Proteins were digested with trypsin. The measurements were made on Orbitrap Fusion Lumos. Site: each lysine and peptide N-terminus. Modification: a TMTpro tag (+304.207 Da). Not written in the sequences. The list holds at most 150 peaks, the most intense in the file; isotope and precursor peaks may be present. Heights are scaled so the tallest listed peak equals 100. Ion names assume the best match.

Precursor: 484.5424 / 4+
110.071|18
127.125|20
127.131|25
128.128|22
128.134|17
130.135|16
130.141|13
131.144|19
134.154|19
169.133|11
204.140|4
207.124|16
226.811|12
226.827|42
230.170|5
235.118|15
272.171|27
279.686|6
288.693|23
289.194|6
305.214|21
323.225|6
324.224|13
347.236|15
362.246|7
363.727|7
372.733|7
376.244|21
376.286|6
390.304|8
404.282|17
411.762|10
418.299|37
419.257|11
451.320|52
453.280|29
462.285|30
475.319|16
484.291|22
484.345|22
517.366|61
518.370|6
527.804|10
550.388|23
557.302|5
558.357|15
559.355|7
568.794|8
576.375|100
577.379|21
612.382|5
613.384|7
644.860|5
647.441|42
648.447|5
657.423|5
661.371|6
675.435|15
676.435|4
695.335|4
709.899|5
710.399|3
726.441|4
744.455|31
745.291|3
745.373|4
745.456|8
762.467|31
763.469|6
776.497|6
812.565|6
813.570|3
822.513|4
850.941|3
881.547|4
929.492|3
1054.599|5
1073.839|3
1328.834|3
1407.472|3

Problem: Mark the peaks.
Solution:
451.32,y1 +K
550.39,y2 +V
647.44,y3 +P
324.22,y3 2+
881.55,y5 +PH
661.37,y9 2+
709.90,y10 2+ +P
418.30,b1 +L
517.37,b2 +V
376.24,b4 2+ +PH
822.51,b5 +A
411.76,b5 2+
462.29,b6 2+ +T
1054.60,b7 +M
527.80,b7 2+
644.86,b9 2+ +PH
453.28,b6-H2O 2+
390.30,a1
207.12,PH-CO internal
235.12,PH internal
110.07,immonium H
305.21,tag ion
127.13,reporter ion
127.13,reporter ion
128.13,reporter ion
128.13,reporter ion
130.14,reporter ion
130.14,reporter ion
131.14,reporter ion
134.15,reporter ion
518.37,b2 M+1
648.45,y3 M+1
710.40,y10 2+ M+1

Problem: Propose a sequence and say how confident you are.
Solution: LVPHATMPHPVK, 99%

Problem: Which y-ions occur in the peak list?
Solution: y1, y2, y3, y5, y9 and y10.

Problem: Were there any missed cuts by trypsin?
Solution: No site was missed.

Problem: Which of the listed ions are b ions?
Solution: b1, b2, b4, b5, b6, b7 and b9.

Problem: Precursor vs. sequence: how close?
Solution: Since the calculated m/z is 484.5428, the error works out to -0.8 ppm.